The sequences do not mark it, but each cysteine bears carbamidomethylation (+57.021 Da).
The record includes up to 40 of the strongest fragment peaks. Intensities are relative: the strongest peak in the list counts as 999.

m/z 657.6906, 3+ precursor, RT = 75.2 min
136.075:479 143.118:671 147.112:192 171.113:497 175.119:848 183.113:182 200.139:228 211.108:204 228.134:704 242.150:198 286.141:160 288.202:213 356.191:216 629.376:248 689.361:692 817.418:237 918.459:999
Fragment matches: 918.46 (y8) | 175.12 (y1) | 228.13 (b2) | 689.36 (y6) | 817.42 (y7) | 200.14 (a2) | 356.19 (b3) | 288.20 (y2) | 211.11 (b2-NH3) | 242.15 (int. QL)
Best hit: VQQLLEQTLTQANSEIR
Assignment confidence: strong, 90%
Alternative assignments: n/a
PTMs: none; Elemental formula: C83H143N25O30; Calculated monoisotopic mass: 1970.0433 Da; Precursor mass error: +3.4 ppm; Matched intensity: 65%; Bonds covered: 7 of 16; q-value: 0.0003; Observed mass: 1970.050 Da; Residues whose order the peaks leave open: V1-Q2, L4-L9, A12-E15

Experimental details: Taxonomy: Microbacterium sp. The sample was digested using trypsin. Instrument = Q Exactive HF.